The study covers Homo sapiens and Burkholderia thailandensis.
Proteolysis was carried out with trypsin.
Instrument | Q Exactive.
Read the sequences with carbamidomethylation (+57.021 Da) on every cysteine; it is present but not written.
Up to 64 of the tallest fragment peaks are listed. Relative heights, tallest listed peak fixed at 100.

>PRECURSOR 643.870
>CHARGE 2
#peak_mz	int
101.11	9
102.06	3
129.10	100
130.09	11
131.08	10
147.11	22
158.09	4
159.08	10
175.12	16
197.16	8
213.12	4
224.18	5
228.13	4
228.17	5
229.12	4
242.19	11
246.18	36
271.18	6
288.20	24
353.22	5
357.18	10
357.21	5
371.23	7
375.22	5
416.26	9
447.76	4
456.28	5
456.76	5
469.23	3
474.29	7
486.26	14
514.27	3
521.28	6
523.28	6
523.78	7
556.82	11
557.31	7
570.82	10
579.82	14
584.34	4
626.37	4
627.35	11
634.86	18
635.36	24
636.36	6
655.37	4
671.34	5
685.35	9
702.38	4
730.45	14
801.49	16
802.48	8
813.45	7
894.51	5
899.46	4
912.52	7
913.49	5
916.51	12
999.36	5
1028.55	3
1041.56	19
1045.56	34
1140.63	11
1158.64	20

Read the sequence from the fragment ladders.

The precursor at m/z 643.870, charge 2+, has a neutral mass of 1285.725 Da.

Beginning at water plus a proton (19.018), read the y ions from the C-terminus:
y1 147.11: +128.09 = K
y2 246.18: +99.07 = V
y3 375.22: +129.04 = E
y4 474.29: +99.07 = V
y(n) 730.45: +256.16 = possibly K + Q (order not shown)
y(n) 801.49: +71.04 = A
y(n) 916.51: +115.02 = D
y(n) 1045.56: +129.05 = E
y(n) 1158.64: +113.08 = L/I
Gap between the last y ion and the whole peptide (MH+): 128.09 = K

b series (read from the N-terminus; start 1.007, a proton):
b2 242.19: +241.18 = possibly K + L/I (order not shown)
b3 371.23: +129.04 = E
b4 486.26: +115.03 = D
b(n) 685.35: +199.09 = possibly A + Q (order not shown)
b(n) 813.45: +128.10 = K
b(n) 912.52: +99.07 = V
b(n) 1041.56: +129.04 = E
b(n) 1140.63: +99.07 = V
Beyond the last b ion, up to the whole peptide (MH+, less water): 128.09 = K

Between the cleavages of b 685.35 and y 730.45, by the precursor mass: 128.06 = possibly Q, or A + G (order not shown)

Putting the steps together: KLEDA[128.06]KVEVK. This is not a full sequence. Leu and Ile weigh the same, so both are written L.

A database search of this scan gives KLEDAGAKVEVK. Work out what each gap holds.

128.06 = GA (calculated 128.059)
The peptide's calculated mass is 1285.724 Da.

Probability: 0.99
Fragment matches: a1+ = 101.11, imm. E = 102.06, y1-H2O+ = 129.10, y1-NH3+ = 130.09, y1+ = 147.11, b2-H2O+ = 224.18, y2-H2O+ = 228.17, int. VE = 229.12, b2+ = 242.19, y2+ = 246.18, b3-H2O+ = 353.22, y3-H2O+ = 357.21, b3+ = 371.23, y3+ = 375.22, b9-H2O++ = 447.76, y4-H2O+ = 456.28, b9++ = 456.76, y4+ = 474.29, b4+ = 486.26, b10++ = 521.28, y10++ = 523.28, y10++ iso1 = 523.78, b11++ = 570.82, y11++ = 579.82, prec-H2O++ = 634.86, prec-NH3++ = 635.36, b7+ = 685.35, y7+ = 730.45, y8+ = 801.49, b8+ = 813.45, b9-H2O+ = 894.51, b9+ = 912.52, y9+ = 916.51, b10+ = 1041.56, y10+ = 1045.56, b11+ = 1140.63, y11+ = 1158.64